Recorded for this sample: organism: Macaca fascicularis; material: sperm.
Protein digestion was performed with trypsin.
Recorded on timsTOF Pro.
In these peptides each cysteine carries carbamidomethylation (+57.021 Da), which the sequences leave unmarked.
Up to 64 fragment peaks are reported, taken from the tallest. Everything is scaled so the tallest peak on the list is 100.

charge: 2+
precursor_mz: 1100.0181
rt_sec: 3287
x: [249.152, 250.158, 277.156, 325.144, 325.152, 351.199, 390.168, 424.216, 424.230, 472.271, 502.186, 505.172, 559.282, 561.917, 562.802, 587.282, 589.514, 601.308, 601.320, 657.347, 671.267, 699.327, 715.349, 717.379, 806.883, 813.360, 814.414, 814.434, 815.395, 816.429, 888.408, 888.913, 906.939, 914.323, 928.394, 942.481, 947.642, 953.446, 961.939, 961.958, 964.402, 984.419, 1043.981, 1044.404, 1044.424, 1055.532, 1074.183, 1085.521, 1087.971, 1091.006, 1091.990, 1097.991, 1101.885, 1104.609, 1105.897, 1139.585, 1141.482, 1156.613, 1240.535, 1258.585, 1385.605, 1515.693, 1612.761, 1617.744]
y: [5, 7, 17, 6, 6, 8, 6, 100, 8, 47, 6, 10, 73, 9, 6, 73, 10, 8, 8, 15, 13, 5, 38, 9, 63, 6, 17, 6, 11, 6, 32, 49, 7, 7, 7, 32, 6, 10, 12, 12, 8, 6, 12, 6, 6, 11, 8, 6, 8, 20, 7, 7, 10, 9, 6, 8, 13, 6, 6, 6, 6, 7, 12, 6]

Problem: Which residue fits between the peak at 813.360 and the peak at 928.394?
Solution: Gap: 115.034 | Match: aspartate (D) | Residue mass: 115.027

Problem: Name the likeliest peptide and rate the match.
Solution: IYFYPEDDTIQVNEPEVK (secure, 99%)

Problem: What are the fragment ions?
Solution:
ion	m/z
y4	472.271
y5	601.320
y6	715.349
y7	814.434
y8	942.481
y10	1156.613
y13	1515.693
y14	1612.761
y14(2+)	806.883
y15(2+)	888.408
y16(2+)	961.958
b2	277.156
b3	424.230
b4	587.282
b6	813.360
b7	928.394
b11	1385.605
y10-NH3	1139.585
y16-NH3(2+)	953.446
p-H2O(2+)	1091.006
y15(2+) 13C	888.913